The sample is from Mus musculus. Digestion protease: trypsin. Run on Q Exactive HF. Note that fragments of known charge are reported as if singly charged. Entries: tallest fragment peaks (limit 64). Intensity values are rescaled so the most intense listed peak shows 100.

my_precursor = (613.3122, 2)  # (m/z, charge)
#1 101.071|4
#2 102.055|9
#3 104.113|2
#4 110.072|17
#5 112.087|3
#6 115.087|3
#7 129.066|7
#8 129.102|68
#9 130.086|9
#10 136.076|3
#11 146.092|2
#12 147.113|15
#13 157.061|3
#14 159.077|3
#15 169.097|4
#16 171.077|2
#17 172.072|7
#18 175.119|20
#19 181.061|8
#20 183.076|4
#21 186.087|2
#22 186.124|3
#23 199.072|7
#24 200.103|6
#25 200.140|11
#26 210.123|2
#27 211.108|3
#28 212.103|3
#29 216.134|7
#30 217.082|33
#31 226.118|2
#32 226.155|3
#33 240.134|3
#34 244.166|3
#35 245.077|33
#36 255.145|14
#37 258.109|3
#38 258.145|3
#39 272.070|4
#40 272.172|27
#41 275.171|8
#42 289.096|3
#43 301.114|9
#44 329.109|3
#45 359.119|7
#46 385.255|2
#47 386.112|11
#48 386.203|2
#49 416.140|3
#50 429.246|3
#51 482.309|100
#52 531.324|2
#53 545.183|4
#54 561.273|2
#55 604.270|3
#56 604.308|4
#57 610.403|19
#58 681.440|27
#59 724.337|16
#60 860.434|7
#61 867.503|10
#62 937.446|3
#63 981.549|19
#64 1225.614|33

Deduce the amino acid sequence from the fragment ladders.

Since the precursor at m/z 613.3122 has charge 2+, its neutral mass is 1224.610 Da.

y series (read from the C-terminus; start 19.018, water plus a proton):
y1 175.119: +156.101 = R
y2 272.172: +97.053 = P
y3 385.255: +113.083 = L/I
y4 482.309: +97.054 = P
y5 610.403: +128.094 = K
y6 681.440: +71.037 = A
y(n) 867.503: +186.063 = a mass that would fit W, or A + D, or E + G
y(n) 981.549: +114.046 = N
Going from the last y ion to the whole peptide (MH+): 244.07 = a mass that would fit D + E

From the N-terminus, the b series, with one proton (1.007) as its origin:
b2 245.077: +244.070 = a mass that would fit D + E, or M(+15.99) + P
b3 359.119: +114.042 = N
b4 416.140: +57.021 = G
b5 545.183: +129.043 = E

These steps get as far as (244.070 Da)NGEAKPLPR, leaving the gaps open. L stands for leucine or isoleucine, which have the same mass.

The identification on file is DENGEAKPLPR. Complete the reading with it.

The gap of 244.070 is DE, calculated 244.070.
Peptide mass: 1224.610 Da (calculated).

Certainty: confident, 99%
Interpreted peaks: 482.309 [y4], 1225.614 [precursor], 245.077 [b2], 217.082 [a2], 681.440 [y6], 272.172 [y2], 175.119 [y1], 610.403 [y5], 981.549 [y9], 255.145 [y2-NH3], 200.140 [internal AK], 867.503 [y8], 301.114 [internal ENG], 102.055 [immonium E], 359.119 [b3], 172.072 [internal NG], 545.183 [b5], 604.308 [precursor-H2O++], 258.109 [internal GEA], 226.155 [internal KP], 112.087 [immonium R-NH3], 416.140 [b4], 386.203 [internal GEAK], 385.255 [y3]